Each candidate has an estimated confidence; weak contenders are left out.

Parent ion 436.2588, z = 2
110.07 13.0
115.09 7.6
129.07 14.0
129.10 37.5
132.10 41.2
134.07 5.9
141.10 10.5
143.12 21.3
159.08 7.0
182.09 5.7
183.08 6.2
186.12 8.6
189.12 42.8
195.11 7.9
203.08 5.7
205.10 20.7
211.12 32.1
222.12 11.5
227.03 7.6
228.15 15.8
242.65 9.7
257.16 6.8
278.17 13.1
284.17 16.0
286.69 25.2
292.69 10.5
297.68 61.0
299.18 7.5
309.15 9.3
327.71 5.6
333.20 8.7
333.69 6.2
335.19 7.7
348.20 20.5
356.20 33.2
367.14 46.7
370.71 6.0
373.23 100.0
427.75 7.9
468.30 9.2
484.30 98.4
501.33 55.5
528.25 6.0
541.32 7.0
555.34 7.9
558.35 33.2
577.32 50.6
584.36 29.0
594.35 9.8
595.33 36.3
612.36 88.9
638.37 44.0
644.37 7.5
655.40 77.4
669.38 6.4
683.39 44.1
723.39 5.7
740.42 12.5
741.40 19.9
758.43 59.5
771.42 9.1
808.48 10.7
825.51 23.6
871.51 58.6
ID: ARAGKQAGL (0.99)
Error: -0.6 ppm
Matched intensity: 49%
Bonds covered: 7 of 8
Neutral mass: 870.503 Da
Fragment annotation:
110.07 13.0 = unassigned
115.09 7.6 = unassigned
129.07 14.0 = unassigned
129.10 37.5 = unassigned
132.10 41.2 = y1
134.07 5.9 = unassigned
141.10 10.5 = unassigned
143.12 21.3 = unassigned
159.08 7.0 = unassigned
182.09 5.7 = unassigned
183.08 6.2 = unassigned
186.12 8.6 = unassigned
189.12 42.8 = y2
195.11 7.9 = unassigned
203.08 5.7 = unassigned
205.10 20.7 = unassigned
211.12 32.1 = b2-NH3
222.12 11.5 = unassigned
227.03 7.6 = unassigned
228.15 15.8 = b2
242.65 9.7 = b5++
257.16 6.8 = internal-AGK
278.17 13.1 = unassigned
284.17 16.0 = unassigned
286.69 25.2 = unassigned
292.69 10.5 = unassigned
297.68 61.0 = b6-H2O++
299.18 7.5 = b3
309.15 9.3 = unassigned
327.71 5.6 = unassigned
333.20 8.7 = b7-H2O++
333.69 6.2 = b7-NH3++
335.19 7.7 = unassigned
348.20 20.5 = unassigned
356.20 33.2 = b4
367.14 46.7 = unassigned
370.71 6.0 = b8++
373.23 100.0 = unassigned
427.75 7.9 = precursor-NH3++
468.30 9.2 = unassigned
484.30 98.4 = b5
501.33 55.5 = unassigned
528.25 6.0 = unassigned
541.32 7.0 = unassigned
555.34 7.9 = unassigned
558.35 33.2 = unassigned
577.32 50.6 = unassigned
584.36 29.0 = a6
594.35 9.8 = b6-H2O
595.33 36.3 = b6-NH3
612.36 88.9 = b6
638.37 44.0 = unassigned
644.37 7.5 = y7
655.40 77.4 = a7
669.38 6.4 = unassigned
683.39 44.1 = b7
723.39 5.7 = b8-NH3
740.42 12.5 = b8
741.40 19.9 = unassigned
758.43 59.5 = unassigned
771.42 9.1 = unassigned
808.48 10.7 = unassigned
825.51 23.6 = unassigned
871.51 58.6 = precursor

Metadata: Source species: Homo sapiens. The sample: material: lung tumor tissue; clinical group: non-small cell lung carcinoma; extract: MHC class I immunoprecipitation (W6/32), eluted peptides. These peptides were analyzed without prior protease digestion. Instrument = orbitrap.